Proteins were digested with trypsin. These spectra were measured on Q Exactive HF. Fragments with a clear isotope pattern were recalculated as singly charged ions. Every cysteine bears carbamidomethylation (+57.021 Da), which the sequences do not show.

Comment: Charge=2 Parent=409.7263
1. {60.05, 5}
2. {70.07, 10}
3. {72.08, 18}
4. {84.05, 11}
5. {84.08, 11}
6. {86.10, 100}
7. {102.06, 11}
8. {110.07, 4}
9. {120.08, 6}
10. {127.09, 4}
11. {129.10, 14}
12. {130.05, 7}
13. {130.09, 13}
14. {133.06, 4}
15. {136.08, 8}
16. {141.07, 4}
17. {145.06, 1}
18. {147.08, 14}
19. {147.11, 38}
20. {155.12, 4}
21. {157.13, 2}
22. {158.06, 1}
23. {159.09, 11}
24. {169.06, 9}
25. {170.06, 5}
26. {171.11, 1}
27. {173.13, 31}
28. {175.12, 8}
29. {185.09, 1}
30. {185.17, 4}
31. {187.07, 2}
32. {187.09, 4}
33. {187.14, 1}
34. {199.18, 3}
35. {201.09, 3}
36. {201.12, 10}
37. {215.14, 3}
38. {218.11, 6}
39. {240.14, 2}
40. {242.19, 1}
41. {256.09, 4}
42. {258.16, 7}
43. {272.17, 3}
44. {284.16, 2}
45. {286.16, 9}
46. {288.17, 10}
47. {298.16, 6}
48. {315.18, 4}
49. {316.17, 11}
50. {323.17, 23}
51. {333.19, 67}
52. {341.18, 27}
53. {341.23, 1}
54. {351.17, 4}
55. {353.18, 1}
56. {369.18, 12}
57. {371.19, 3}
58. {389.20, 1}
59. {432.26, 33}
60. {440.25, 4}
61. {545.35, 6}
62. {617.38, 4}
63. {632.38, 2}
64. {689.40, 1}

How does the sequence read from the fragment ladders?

The neutral mass is 817.438 Da for the 2+ precursor at m/z 409.7263.

The y-ion series, read from the C-terminus, with a start of 19.018 (water plus a proton):
y1 147.11: +128.09 = K
y2 333.19: +186.08 = W
y3 432.26: +99.07 = V
y4 545.35: +113.09 = L/I
y5 632.38: +87.03 = S
y6 689.40: +57.02 = G
Gap between the last y ion and the whole peptide (MH+): 129.05 = E

Sequence matched: EGSLVWK (theoretical mass 817.433 Da). The steps do not tell L from I, so the letters chosen there are not shown by the ladders.

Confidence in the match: secure
What each peak is: 60.05 imm S, 72.08 imm V, 84.05 imm E-H2O, 84.08 imm K-NH3, 86.10 imm L/I, 102.06 a(1), 129.10 y(1)-H2O, 130.09 y(1)-NH3, 145.06 GS internal, 147.11 y(1), 159.09 imm W, 169.06 b(2)-H2O, 173.13 SL-CO internal, 187.07 b(2), 201.12 SL internal, 256.09 b(3)-H2O, 258.16 VW-CO internal, 286.16 VW internal, 315.18 y(2)-H2O, 316.17 y(2)-NH3, 333.19 y(2), 369.18 b(4)-H2O, 432.26 y(3), 545.35 y(4), 632.38 y(5), 689.40 y(6)